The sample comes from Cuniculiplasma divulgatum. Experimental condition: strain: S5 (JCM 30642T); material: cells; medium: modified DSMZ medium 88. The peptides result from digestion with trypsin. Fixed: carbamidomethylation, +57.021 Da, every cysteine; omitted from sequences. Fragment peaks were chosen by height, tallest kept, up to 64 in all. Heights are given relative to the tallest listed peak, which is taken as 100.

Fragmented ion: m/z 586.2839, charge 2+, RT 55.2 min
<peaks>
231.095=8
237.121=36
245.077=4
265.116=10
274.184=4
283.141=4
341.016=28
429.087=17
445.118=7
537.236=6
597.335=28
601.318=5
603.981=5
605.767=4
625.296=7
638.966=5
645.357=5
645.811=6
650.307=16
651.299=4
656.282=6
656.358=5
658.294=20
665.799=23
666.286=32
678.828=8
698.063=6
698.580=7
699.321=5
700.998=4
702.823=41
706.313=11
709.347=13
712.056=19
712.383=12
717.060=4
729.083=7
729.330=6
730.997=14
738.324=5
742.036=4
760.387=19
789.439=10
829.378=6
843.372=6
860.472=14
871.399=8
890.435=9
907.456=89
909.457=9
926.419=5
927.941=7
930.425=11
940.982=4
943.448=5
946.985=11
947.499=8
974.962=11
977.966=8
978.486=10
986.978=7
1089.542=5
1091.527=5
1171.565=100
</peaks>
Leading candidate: TYFDEIEVR
Confidence: almost certain
Alternatives: none found
Formula: C53H78N12O18 | Error: -2.1 ppm | Share of listed intensity explained: 33% | Species: Cuniculiplasma divulgatum | Stretches of unproven order: T1-Y2, E5-E7, V8-R9
Explained peaks:
274.184 → y2
645.357 → y5
760.387 → y6
907.456 → y7
265.116 → b2
890.435 → y7-NH3
237.121 → a2
1171.565 → prec